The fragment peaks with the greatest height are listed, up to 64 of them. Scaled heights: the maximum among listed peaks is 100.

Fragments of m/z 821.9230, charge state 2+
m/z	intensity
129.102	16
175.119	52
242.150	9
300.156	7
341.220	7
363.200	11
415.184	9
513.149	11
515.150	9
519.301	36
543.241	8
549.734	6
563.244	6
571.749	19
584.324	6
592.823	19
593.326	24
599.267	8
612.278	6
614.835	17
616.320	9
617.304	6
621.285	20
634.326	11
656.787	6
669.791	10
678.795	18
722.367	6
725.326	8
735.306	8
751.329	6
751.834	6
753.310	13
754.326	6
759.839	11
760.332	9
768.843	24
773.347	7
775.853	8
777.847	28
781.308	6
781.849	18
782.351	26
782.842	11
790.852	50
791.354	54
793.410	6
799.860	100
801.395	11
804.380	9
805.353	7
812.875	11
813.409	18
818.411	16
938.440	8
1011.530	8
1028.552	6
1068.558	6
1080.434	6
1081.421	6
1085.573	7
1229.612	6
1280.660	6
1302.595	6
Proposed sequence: [Carbamidomethyl]-IEDVTPIPSDSTRR (possible); or IE[Carbamidomethyl]DVTPIPSDSTRR (unlikely)
Precursor neutral mass: 1641.831 Da
Explained peaks (best match): 175.119 is y1; 300.156 is b2; 415.184 is b3; 519.301 is y4; 614.835 is y11++; 616.320 is y5-H2O; 617.304 is y5-NH3; 634.326 is y5; 801.395 is y7-NH3; 813.409 is prec-NH3++; 818.411 is y7; 1011.530 is y9-NH3; 1028.552 is y9

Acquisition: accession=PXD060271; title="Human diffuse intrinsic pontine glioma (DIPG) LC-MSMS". The specimen is from Homo sapiens. Peptides were generated by digestion with trypsin. Peptides were fragmented with HCD and the spectra were recorded on Q Exactive HF.